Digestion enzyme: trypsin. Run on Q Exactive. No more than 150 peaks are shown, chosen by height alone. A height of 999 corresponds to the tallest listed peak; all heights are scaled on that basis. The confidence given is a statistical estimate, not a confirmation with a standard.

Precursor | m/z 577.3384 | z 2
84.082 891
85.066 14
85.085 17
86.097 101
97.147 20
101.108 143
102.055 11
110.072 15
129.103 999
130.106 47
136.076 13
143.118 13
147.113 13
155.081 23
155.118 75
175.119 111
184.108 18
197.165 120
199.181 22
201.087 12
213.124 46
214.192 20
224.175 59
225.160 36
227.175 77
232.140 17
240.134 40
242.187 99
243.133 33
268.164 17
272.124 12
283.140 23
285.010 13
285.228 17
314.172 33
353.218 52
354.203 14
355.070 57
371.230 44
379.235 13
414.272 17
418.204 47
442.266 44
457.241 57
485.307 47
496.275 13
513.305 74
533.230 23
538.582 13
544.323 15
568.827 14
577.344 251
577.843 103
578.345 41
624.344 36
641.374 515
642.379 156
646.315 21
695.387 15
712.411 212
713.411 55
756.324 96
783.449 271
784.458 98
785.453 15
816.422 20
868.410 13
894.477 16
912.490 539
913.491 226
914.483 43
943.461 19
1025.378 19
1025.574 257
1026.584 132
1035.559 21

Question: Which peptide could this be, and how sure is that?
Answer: {"KLEAAPGQLAR": "99%"}

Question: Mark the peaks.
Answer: [(84.082, "imm. K-NH3"), (912.490, "y(9)+"), (641.374, "y(6)+"), (783.449, "y(8)+"), (1025.574, "y(10)+"), (913.491, "y(9)+ iso1"), (712.411, "y(7)+"), (642.379, "y(6)+ iso1"), (101.108, "a(1)+"), (1026.584, "y(10)+ iso1"), (175.119, "y(1)+"), (86.097, "imm. L/I"), (242.187, "b(2)+"), (784.458, "y(8)+ iso1"), (513.305, "b(5)+"), (224.175, "b(2)-H2O+"), (713.411, "y(7)+ iso1"), (353.218, "b(3)-H2O+"), (485.307, "a(5)+"), (442.266, "b(4)+"), (371.230, "b(3)+"), (240.134, "internal-AAP"), (624.344, "y(6)-NH3+"), (225.160, "b(2)-NH3+"), (314.172, "internal-LEA"), (243.133, "internal-LE"), (283.140, "internal-PGQ"), (155.081, "internal-PG"), (214.192, "a(2)+"), (85.085, "imm. K-NH3 iso1"), (414.272, "a(4)+"), (894.477, "y(9)-H2O+"), (695.387, "y(7)-NH3+"), (544.323, "y(5)+"), (568.827, "precursor-NH3++"), (354.203, "b(3)-NH3+"), (496.275, "b(5)-NH3+"), (201.087, "internal-EA"), (272.124, "internal-EAA"), (102.055, "imm. E")]

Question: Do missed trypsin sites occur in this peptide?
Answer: The number of missed sites is 1: after K1.

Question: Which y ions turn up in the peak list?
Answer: y1, y5, y6, y7, y8, y9 and y10.

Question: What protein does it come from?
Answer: ATP-dependent protease subunit HslV (hslV, A1B5T1), residues 76 to 86.